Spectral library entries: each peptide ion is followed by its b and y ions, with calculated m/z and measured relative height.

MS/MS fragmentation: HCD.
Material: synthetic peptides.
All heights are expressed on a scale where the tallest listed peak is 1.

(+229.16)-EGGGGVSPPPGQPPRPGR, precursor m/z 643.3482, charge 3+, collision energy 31
<peak mz="175.119" i="0.09"/> y1
<peak mz="329.193" i="0.12"/> y3
<peak mz="340.204" i="0.23"/> y6²⁺
<peak mz="359.213" i="0.09"/> b1
<peak mz="404.233" i="0.03"/> y7²⁺
<peak mz="416.234" i="0.02"/> b2
<peak mz="473.256" i="0.02"/> b3
<peak mz="481.270" i="0.07"/> y9²⁺
<peak mz="529.796" i="0.17"/> y10²⁺
<peak mz="578.323" i="0.87"/> y11²⁺
<peak mz="582.347" i="0.03"/> y5
<peak mz="587.299" i="0.18"/> b5
<peak mz="621.839" i="0.24"/> y12²⁺
<peak mz="671.373" i="0.02"/> y13²⁺
<peak mz="679.400" i="0.21"/> y6
<peak mz="686.367" i="0.34"/> b6
<peak mz="699.884" i="0.02"/> y14²⁺
<peak mz="728.394" i="0.03"/> y15²⁺
<peak mz="756.905" i="0.03"/> y16²⁺
<peak mz="773.399" i="1.00"/> b7
<peak mz="785.416" i="0.19"/> y17²⁺
<peak mz="800.426" i="0.14"/> b15²⁺
<peak mz="807.458" i="0.02"/> y7
<peak mz="864.480" i="0.05"/> y8
<peak mz="870.452" i="0.03"/> b8
<peak mz="877.463" i="0.09"/> b17²⁺
<peak mz="961.533" i="0.26"/> y9
<peak mz="1058.585" i="0.25"/> y10
<peak mz="1121.579" i="0.03"/> b11
<peak mz="1155.638" i="0.05"/> y11
<peak mz="1249.637" i="0.07"/> b12

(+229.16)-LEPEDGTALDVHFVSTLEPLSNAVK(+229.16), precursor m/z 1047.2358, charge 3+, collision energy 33
<peak mz="376.276" i="0.57"/> y1
<peak mz="472.297" i="0.30"/> b2
<peak mz="475.344" i="0.15"/> y2
<peak mz="546.381" i="0.11"/> y3
<peak mz="747.456" i="0.20"/> y5
<peak mz="753.885" i="1.00"/> b12²⁺
<peak mz="813.419" i="0.39"/> b5
<peak mz="827.420" i="0.61"/> b13²⁺
<peak mz="876.954" i="0.50"/> b14²⁺
<peak mz="886.001" i="0.11"/> y14²⁺
<peak mz="920.470" i="0.09"/> b15²⁺
<peak mz="957.593" i="0.96"/> y7
<peak mz="971.488" i="0.17"/> b7
<peak mz="1042.525" i="0.15"/> b8
<peak mz="1086.636" i="0.26"/> y8
<peak mz="1092.057" i="0.26"/> b18²⁺
<peak mz="1155.609" i="0.09"/> b9
<peak mz="1199.720" i="0.15"/> y9
<peak mz="1270.636" i="0.57"/> b10
<peak mz="1300.767" i="0.15"/> y10
<peak mz="1369.705" i="0.37"/> b11
<peak mz="1486.868" i="0.15"/> y12

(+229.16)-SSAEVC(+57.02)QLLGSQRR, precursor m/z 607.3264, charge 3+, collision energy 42
<peak mz="175.119" i="0.42"/> y1
<peak mz="273.659" i="0.01"/> y4²⁺
<peak mz="302.170" i="0.03"/> y5²⁺
<peak mz="317.202" i="0.07"/> b1
<peak mz="358.712" i="0.03"/> y6²⁺
<peak mz="404.234" i="0.11"/> b2
<peak mz="415.254" i="0.04"/> y7²⁺
<peak mz="475.271" i="0.26"/> b3
<peak mz="546.311" i="0.01"/> y4
<peak mz="559.298" i="0.02"/> y9²⁺
<peak mz="603.332" i="0.11"/> y5
<peak mz="604.314" i="1.00"/> b4
<peak mz="608.833" i="0.05"/> y10²⁺
<peak mz="703.382" i="0.41"/> b5
<peak mz="716.416" i="0.07"/> y6
<peak mz="823.430" i="0.02"/> b13²⁺
<peak mz="829.500" i="0.03"/> y7
<peak mz="863.413" i="0.13"/> b6
<peak mz="957.559" i="0.02"/> y8
<peak mz="991.472" i="0.08"/> b7
<peak mz="1117.589" i="0.02"/> y9

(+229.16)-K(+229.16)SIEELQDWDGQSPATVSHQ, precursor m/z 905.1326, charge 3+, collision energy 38
<peak mz="147.076" i="0.16"/> y1
<peak mz="284.135" i="0.34"/> y2
<peak mz="294.218" i="0.03"/> b1²⁺
<peak mz="337.734" i="0.04"/> b2²⁺
<peak mz="371.167" i="0.32"/> y3
<peak mz="394.276" i="0.08"/> b3²⁺
<peak mz="458.797" i="0.27"/> b4²⁺
<peak mz="470.236" i="0.08"/> y4
<peak mz="523.318" i="0.55"/> b5²⁺
<peak mz="571.283" i="0.07"/> y5
<peak mz="579.860" i="0.28"/> b6²⁺
<peak mz="587.428" i="0.12"/> b1
<peak mz="642.321" i="0.03"/> y6
<peak mz="643.890" i="0.31"/> b7²⁺
<peak mz="674.460" i="0.04"/> b2
<peak mz="701.403" i="1.00"/> b8²⁺
<peak mz="739.373" i="0.22"/> y7
<peak mz="787.544" i="0.06"/> b3
<peak mz="794.443" i="0.09"/> b9²⁺
<peak mz="826.405" i="0.08"/> y8
<peak mz="851.956" i="0.37"/> b10²⁺
<peak mz="880.467" i="0.12"/> b11²⁺
<peak mz="916.587" i="0.09"/> b4
<peak mz="944.496" i="0.13"/> b12²⁺
<peak mz="988.012" i="0.12"/> b13²⁺
<peak mz="1011.485" i="0.07"/> y10
<peak mz="1045.629" i="0.15"/> b5
<peak mz="1158.714" i="0.07"/> b6
<peak mz="1286.772" i="0.05"/> b7
<peak mz="1401.799" i="0.09"/> b8

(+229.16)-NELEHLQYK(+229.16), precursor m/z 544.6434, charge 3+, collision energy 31
<peak mz="334.202" i="0.01"/> y3²⁺
<peak mz="344.213" i="0.01"/> b1
<peak mz="376.276" i="0.22"/> y1
<peak mz="390.744" i="0.02"/> y4²⁺
<peak mz="426.724" i="1.00"/> b5²⁺
<peak mz="459.274" i="0.10"/> y5²⁺
<peak mz="473.256" i="0.11"/> b2
<peak mz="483.266" i="0.20"/> b6²⁺
<peak mz="539.339" i="0.53"/> y2
<peak mz="547.296" i="0.21"/> b7²⁺
<peak mz="580.337" i="0.01"/> y7²⁺
<peak mz="586.340" i="0.12"/> b3
<peak mz="628.827" i="0.02"/> b8²⁺
<peak mz="667.398" i="0.58"/> y3
<peak mz="715.382" i="0.73"/> b4
<peak mz="780.482" i="0.23"/> y4
<peak mz="852.441" i="0.16"/> b5
<peak mz="917.541" i="0.02"/> y5
<peak mz="965.525" i="0.02"/> b6

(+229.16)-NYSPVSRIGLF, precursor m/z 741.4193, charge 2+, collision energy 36
<peak mz="166.086" i="0.27"/> y1
<peak mz="279.170" i="0.15"/> y2
<peak mz="344.213" i="0.73"/> b1
<peak mz="507.276" i="0.48"/> b2
<peak mz="517.285" i="0.43"/> b7²⁺
<peak mz="594.308" i="0.94"/> b3
<peak mz="602.338" i="0.23"/> b9²⁺
<peak mz="605.377" i="0.09"/> y5
<peak mz="658.880" i="0.29"/> b10²⁺
<peak mz="692.409" i="0.13"/> y6
<peak mz="790.430" i="0.62"/> b5
<peak mz="877.462" i="0.26"/> b6
<peak mz="888.530" i="1.00"/> y8
<peak mz="975.562" i="0.76"/> y9
<peak mz="1138.625" i="0.68"/> y10